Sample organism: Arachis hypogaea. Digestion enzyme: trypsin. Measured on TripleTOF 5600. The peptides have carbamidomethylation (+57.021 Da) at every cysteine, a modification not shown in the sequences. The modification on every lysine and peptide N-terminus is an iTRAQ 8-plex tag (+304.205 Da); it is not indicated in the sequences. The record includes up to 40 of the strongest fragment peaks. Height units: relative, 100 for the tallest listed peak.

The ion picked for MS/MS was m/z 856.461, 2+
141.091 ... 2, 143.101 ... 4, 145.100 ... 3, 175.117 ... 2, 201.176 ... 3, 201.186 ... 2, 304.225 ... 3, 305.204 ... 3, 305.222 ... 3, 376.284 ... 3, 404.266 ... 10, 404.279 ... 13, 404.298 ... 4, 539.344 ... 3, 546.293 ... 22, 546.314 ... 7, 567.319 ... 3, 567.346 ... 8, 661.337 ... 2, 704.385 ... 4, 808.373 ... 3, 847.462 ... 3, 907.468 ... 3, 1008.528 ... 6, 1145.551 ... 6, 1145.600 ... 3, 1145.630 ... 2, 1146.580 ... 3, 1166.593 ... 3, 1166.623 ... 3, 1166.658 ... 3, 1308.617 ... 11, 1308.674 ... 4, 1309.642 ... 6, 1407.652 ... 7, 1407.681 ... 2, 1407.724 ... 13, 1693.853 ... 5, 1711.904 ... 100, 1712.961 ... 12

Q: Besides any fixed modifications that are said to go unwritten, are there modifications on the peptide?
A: No, none to report.

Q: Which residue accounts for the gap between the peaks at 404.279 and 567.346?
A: The spacing comes out at 163.067. That corresponds to tyrosine (Y), residue mass 163.063.

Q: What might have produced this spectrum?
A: VYHTVFDSGNLR - high

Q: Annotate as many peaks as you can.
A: y1 175.117, a1 376.284, b1 404.279, a2 539.344, y5 546.293, b2 567.346, y6 661.337, precursor-H2O^2 847.462, y8 907.468, y9 1008.528, y10 1145.551, b7 1166.623, y11 1308.617, b10-NH3 1407.681, precursor 1711.904

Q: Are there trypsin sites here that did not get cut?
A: Zero missed sites.

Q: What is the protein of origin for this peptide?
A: Aspartic proteinase (Ahy_A09g045024, A0A445BLC4), residues 490 to 501 (not unique: other genes encoding it, 1).

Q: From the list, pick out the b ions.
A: b1, b2 and b7.

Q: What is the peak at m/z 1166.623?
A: m/z 1166.623 represents b7, namely the first 7 residues (VYHTVFD), charge 1+.